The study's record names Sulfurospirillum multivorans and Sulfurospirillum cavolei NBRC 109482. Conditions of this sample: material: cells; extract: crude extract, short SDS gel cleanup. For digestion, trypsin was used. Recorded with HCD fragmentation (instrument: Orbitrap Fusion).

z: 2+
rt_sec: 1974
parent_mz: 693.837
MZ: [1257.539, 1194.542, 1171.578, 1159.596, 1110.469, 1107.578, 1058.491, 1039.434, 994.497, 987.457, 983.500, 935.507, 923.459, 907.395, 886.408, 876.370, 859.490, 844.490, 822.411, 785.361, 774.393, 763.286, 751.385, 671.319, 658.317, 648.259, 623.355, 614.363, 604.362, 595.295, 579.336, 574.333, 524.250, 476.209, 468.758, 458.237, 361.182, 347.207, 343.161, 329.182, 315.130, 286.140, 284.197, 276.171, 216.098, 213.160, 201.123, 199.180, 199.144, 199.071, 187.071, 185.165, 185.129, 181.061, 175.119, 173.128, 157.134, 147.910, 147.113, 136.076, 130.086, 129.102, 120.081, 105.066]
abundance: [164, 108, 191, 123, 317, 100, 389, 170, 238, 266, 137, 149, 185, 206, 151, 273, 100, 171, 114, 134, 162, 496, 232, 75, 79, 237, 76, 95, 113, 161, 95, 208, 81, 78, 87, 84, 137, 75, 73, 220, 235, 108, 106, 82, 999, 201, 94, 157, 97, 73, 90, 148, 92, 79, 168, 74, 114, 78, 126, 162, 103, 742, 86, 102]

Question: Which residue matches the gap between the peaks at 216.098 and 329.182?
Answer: Difference 113.084, in line with leucine or isoleucine (L/I) (residue mass 113.084).

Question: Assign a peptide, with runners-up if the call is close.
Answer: SQIATTNFTM(ox)TR
Reliability: firm, 99%

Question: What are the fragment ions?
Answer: 120.081 -> F immonium, 175.119 -> y1, 199.071 -> b2-NH3, 216.098 -> b2, 329.182 -> b3, 524.250 -> y4, 671.319 -> y5, 785.361 -> y6, 822.411 -> y7-CH4SO, 886.408 -> y7, 923.459 -> y8-CH4SO, 987.457 -> y8, 994.497 -> y9-CH4SO, 1058.491 -> y9, 1107.578 -> y10-CH4SO, 1171.578 -> y10, 1194.542 -> b11-H2O

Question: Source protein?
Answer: DNA-binding domain-containing protein (SMUL_0538, A0AA86DXA4, Sulfurospirillum multivorans), residues 70 to 81.

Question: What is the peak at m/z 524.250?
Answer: The m/z 524.250 peak is y4, meaning the last 4 residues (TMTR), charge 1+.

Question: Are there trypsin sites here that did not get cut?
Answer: None.